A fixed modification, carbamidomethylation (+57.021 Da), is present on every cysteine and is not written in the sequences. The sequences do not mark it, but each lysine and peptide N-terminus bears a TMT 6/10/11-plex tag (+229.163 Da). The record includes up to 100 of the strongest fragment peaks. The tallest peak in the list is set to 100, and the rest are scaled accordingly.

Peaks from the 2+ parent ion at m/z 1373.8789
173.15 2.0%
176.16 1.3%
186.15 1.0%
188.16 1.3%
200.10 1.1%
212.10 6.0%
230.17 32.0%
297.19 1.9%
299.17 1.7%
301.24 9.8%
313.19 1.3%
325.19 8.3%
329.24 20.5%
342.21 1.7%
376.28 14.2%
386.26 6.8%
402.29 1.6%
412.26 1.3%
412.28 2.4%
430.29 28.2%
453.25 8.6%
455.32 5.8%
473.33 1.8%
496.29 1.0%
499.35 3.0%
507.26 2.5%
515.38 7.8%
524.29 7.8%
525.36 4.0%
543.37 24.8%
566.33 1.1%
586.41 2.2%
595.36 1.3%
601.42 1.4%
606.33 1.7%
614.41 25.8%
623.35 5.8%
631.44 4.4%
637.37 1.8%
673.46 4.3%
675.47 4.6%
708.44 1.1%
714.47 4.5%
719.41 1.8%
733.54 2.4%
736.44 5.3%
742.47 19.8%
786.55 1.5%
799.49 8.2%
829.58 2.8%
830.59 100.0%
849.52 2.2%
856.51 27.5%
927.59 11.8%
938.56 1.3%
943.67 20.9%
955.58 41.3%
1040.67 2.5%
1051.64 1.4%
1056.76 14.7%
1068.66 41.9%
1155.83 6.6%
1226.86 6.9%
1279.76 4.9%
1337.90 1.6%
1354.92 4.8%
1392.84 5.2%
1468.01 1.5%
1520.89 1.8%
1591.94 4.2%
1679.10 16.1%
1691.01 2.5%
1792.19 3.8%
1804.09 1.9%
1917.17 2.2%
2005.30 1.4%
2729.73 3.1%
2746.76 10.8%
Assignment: VTIAQGGVLPNIQAVLLPKK (prob. 99%)
Mass error: -0.7 ppm; Explained intensity: 90%; Bonds covered: 18 of 19; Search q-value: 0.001; Residues the ladder does not order: P10-N11
Interpreted peaks: y3 (830.59); b9 (1068.66); b8 (955.58); intact tag (230.17); b2 (430.29); b7 (856.51); b4 (614.41); b3 (543.37); y4 (943.67); b1 (329.24); b5 (742.47); y11 (1679.10); y5 (1056.76); y1 (376.28); a8 (927.59); precursor (2746.76); a1 (301.24); internal PNIQ (453.25); internal LPN (325.19); b6 (799.49); a3 (515.38); internal PNIQA (524.29); y7 (1226.86); y6 (1155.83); internal PN (212.10); internal PNIQAV (623.35); internal PK (455.32); b12 (1392.84); b11 (1279.76); y8 (1354.92); a5 (714.47); b14 (1591.94); b3-H2O (525.36); y12 (1792.19); a9 (1040.67); b15 (1691.01); y2 (733.54); b2-H2O (412.28); a4 (586.41); b17 (1917.17); b16 (1804.09); b13 (1520.89); internal QAV (299.17); y8-NH3 (1337.90); a2 (402.29); y9 (1468.01); b9-NH3 (1051.64); y15 (2005.30); internal IQAV (412.26); b8-NH3 (938.56); internal IAQ (313.19); internal AQ (200.10)

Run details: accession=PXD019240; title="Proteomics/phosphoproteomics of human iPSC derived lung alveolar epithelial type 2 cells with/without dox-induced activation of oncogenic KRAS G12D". organism=Homo sapiens. The sample: strain: iPSC line with NKX2-1 GFP and SFTPC tdTomato reporters; material: iPSC-derived alveolar epithelial type 2 cells; genotype: doxycycline-inducible KRAS G12D in AAVS1; extract: whole proteome; tmt mix: doxycycline vs vehicle. The proteins had been digested by trypsin. Measured on Q Exactive HF-X. Peaks come from MaxQuant's processed lists, in which most multiply charged fragments are given as 1+.